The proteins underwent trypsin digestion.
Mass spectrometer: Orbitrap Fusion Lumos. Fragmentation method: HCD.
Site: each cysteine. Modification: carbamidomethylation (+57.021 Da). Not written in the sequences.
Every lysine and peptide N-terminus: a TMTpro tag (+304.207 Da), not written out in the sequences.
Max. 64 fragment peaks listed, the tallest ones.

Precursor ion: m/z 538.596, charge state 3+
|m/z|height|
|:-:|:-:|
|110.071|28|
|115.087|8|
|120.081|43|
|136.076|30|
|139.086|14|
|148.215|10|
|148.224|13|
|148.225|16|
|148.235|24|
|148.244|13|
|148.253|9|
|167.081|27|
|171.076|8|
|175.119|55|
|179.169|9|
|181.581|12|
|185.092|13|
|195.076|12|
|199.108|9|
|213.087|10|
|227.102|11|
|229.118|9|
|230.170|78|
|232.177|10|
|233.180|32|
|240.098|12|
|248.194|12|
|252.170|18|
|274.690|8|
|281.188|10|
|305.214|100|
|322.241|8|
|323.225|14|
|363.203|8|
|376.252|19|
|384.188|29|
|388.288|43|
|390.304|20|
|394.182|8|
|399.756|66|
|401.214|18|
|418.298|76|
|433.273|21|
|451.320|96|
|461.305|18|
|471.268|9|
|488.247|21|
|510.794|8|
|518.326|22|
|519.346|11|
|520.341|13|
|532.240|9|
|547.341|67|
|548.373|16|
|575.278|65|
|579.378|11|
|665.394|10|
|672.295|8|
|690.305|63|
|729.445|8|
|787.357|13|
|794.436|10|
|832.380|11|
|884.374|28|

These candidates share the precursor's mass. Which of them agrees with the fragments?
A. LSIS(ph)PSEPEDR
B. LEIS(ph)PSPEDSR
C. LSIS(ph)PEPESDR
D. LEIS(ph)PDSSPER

D. How many b and y ions match? 2 for A, 6 for B, 2 for C and 9 for D.

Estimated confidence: 99%
What each peak is: {"y1": 175.119, "whole tag": 305.214, "y3-NH3": 384.188, "a1": 390.304, "y7^2": 394.182, "y3": 401.214, "b1": 418.298, "y4": 488.247, "a2": 519.346, "b2": 547.341, "y5": 575.278, "y6-H2O": 672.295, "y6": 690.305, "b4-H3PO4": 729.445, "y7": 787.357}